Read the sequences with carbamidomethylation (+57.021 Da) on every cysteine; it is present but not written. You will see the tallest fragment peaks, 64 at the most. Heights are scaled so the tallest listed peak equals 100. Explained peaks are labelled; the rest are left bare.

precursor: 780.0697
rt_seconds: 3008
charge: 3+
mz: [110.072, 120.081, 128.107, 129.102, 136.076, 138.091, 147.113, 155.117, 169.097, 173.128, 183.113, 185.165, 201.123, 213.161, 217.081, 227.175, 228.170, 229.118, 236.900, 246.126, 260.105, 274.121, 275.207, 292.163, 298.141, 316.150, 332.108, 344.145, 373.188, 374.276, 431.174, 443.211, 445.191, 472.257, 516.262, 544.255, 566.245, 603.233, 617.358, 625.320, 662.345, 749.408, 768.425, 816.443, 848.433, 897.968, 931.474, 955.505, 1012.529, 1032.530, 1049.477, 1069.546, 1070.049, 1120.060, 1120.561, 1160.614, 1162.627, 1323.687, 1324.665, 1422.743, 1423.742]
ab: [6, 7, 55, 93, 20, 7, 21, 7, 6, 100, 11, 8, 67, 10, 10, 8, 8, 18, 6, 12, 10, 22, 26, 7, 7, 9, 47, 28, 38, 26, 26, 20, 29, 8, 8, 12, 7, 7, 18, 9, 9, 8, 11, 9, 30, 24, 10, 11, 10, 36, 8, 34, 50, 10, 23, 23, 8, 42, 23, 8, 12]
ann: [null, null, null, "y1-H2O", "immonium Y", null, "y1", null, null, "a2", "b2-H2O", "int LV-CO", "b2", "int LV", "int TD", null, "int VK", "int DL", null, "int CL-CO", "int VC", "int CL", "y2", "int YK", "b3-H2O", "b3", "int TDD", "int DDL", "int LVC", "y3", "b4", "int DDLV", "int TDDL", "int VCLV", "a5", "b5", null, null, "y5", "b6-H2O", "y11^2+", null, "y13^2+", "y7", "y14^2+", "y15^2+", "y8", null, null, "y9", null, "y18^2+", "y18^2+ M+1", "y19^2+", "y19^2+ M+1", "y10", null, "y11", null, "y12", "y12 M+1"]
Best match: VTDDLVCLVYKTDQAQDVKK
Chance of being right: 99%
Formula: C101H168N26O35S
Error: -0.6 ppm
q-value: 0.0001
Protein: Signal recognition particle 9 kDa protein (SRP9, P49458)
Residues the ladder does not order: Q14-A15, Q16-D17

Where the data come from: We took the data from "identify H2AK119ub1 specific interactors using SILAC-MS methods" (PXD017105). The analysed material came from Homo sapiens. Experimental condition: strain: HEK293T; material: nuclear extract pull-down; extract: mononucleosome pull-down, in-gel digest; bait: H2AK119ub1 mononucleosome and unmodified H2A mononucleosome mixed. Enzyme used for proteolysis: trypsin. Run on Q Exactive, fragmented with HCD.